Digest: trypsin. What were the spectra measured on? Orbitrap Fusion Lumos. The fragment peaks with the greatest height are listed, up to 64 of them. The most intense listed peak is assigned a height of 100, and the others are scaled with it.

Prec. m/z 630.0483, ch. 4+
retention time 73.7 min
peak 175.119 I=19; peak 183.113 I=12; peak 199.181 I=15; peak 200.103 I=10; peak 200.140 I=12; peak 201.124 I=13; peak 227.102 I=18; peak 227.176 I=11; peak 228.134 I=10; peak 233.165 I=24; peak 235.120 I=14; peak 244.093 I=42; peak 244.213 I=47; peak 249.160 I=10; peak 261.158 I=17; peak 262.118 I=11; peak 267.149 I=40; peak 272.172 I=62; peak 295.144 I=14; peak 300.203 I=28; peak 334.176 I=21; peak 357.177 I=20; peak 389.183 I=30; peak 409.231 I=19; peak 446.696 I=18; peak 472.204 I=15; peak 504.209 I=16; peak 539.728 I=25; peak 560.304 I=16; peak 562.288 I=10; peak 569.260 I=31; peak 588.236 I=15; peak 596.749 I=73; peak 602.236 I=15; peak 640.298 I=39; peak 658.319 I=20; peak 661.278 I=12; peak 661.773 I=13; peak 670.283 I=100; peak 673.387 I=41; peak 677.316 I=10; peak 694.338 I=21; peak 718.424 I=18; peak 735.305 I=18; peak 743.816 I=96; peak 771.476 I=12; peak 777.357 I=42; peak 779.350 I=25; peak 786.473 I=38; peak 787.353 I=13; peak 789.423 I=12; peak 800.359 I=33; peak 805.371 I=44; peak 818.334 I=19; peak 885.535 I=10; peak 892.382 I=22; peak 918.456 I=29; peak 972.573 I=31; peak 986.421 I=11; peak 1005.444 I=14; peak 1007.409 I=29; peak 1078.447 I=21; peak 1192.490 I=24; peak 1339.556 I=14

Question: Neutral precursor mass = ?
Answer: 2516.164 Da, obtained as 4 × (m/z − 1.00728).

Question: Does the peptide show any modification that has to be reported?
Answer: Modified: yes (carbamidomethylation on C18).

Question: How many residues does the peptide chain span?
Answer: Peptide length = 21 residues.

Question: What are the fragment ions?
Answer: 175.119 (y1) | 272.172 (y2) | 409.231 (y3) | 569.260 (y4) | 640.298 (y5) | 777.357 (y6) | 389.183 (y6^2) | 892.382 (y7) | 446.696 (y7^2) | 1007.409 (y8) | 504.209 (y8^2) | 1078.447 (y9) | 539.728 (y9^2) | 1192.490 (y10) | 596.749 (y10^2) | 1339.556 (y11) | 670.283 (y11^2) | 743.816 (y12^2) | 800.359 (y13^2) | 334.176 (b3) | 562.288 (b5) | 677.316 (b6) | 805.371 (b7) | 918.456 (b8) | 588.236 (y10-NH3^2) | 661.278 (y11-H2O^2) | 661.773 (y11-NH3^2) | 735.305 (y12-NH3^2) | 199.181 (internal LL-CO) | 227.176 (internal LL) | 233.165 (internal LF-CO) | 235.120 (internal HP) | 244.093 (internal DQ) | 261.158 (internal LF) | 262.118 (internal FN) | 267.149 (internal FF-CO) | 295.144 (internal FF) | 357.177 (internal DQL) | 472.204 (internal LDDQ)

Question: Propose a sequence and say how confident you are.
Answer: LGYLDDQLLFFNADDHAC(cam)HPR
Reliability: very high, 99%